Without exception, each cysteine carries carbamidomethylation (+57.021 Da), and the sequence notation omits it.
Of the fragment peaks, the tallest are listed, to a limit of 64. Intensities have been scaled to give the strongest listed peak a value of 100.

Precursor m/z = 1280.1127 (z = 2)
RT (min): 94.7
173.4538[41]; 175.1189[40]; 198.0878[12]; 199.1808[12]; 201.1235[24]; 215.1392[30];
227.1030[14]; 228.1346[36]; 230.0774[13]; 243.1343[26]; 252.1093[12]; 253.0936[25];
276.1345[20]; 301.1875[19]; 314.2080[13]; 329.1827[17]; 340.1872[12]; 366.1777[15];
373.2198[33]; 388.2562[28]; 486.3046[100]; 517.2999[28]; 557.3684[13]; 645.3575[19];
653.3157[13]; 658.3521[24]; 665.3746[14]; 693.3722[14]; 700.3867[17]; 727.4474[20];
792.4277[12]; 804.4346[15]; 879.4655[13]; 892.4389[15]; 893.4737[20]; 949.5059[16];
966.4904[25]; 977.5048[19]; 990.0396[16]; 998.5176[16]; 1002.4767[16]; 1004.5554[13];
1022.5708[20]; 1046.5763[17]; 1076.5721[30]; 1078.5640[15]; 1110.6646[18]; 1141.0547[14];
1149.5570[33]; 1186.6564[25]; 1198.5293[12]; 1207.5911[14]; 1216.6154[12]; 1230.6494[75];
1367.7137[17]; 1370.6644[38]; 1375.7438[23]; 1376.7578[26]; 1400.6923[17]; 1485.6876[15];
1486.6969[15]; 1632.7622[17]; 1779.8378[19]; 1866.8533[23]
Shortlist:
- GTGILNHSFFDYEEYKGDIPTR (99%)
Modified residues: none | Mass error: +1.2 ppm | Share of listed intensity explained: 33% | Bond coverage: 14 of 21 | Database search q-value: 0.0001 | Protein's organism: Fusobacterium nucleatum | Stretches of unproven order: G1-I4, L5-N6, Y15-K16, G17-D18, P20-T21
Ions assigned: 175.1189 (y1), 373.2198 (y3), 486.3046 (y4), 658.3521 (y6), 949.5059 (y8), 1078.5640 (y9), 1207.5911 (y10), 1370.6644 (y11), 1485.6876 (y12), 1632.7622 (y13), 1779.8378 (y14), 1866.8533 (y15), 1002.4767 (y16^2), 329.1827 (b4), 693.3722 (b7), 198.0878 (b3-H2O), 301.1875 (a4), 665.3746 (a7), 1486.6969 (y12 iso1)

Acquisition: Source species: Fusobacterium nucleatum subsp. nucleatum ATCC 23726. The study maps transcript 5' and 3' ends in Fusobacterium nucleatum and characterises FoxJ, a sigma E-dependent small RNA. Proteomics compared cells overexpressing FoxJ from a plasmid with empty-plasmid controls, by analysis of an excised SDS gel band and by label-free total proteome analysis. Sample details: strain: ATCC 23726; material: cells; genome: NZ_CP028109.1. The enzyme used for digestion was trypsin. Which instrument and fragmentation? Orbitrap Fusion and HCD.